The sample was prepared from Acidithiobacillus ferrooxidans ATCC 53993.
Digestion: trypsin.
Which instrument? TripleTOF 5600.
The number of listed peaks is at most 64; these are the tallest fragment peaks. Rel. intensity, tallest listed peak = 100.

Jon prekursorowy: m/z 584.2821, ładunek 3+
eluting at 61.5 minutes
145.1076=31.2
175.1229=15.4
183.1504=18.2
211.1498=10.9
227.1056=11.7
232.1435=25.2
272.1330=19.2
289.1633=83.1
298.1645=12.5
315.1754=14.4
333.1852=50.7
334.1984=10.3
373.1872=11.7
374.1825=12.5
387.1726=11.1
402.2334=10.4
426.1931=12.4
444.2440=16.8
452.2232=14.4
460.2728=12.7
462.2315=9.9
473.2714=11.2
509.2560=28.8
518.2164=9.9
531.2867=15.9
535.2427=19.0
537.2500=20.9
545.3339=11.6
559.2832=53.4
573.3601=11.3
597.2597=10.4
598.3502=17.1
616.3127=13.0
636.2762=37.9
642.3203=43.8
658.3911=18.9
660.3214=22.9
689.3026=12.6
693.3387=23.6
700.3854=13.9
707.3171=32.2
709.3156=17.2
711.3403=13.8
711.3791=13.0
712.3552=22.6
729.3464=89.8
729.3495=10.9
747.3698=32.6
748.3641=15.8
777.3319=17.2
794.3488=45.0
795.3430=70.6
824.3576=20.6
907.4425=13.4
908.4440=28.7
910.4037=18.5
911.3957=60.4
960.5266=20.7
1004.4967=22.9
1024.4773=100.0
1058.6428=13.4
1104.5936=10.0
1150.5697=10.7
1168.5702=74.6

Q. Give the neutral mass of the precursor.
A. 1749.824 Da. Working: subtract the proton mass 1.00728 from the m/z, then multiply by 3.

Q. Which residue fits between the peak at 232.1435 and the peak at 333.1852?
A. Spacing 101.0417 -> threonine (T), residue mass 101.0477.

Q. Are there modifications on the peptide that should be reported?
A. Yes. On the peptide: an iTRAQ 4-plex tag on the N-terminus.

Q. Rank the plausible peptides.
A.
1) [iTRAQ4plex]-STPETSPLSATMDNR - 0.99

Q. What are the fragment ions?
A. 289.1633 [y2+]; 636.2762 [y5+]; 707.3171 [y6+]; 794.3488 [y7+]; 907.4425 [y8+]; 1004.4967 [y9+]; 232.1435 [b1+]; 333.1852 [b2+]; 559.2832 [b4+]; 660.3214 [b5+]; 747.3698 [b6+]; 272.1330 [y2-NH3+]; 689.3026 [y6-H2O+]; 777.3319 [y7-NH3+]; 537.2500 [y10-H2O++]; 315.1754 [b2-H2O+]; 642.3203 [b5-H2O+]; 729.3495 [b6-H2O+]

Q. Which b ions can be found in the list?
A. b1, b2, b4, b5 and b6.

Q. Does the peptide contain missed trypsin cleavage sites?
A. Zero missed sites.

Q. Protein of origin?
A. 4-methyl-5(B-hydroxyethyl)-thiazole monophosphate biosynthesis protein (A4H96_07915, A0A179BHN0), residues 186 to 200; it is shared, with other genes numbering 1.

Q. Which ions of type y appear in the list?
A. y2, y5, y6, y7, y8 and y9.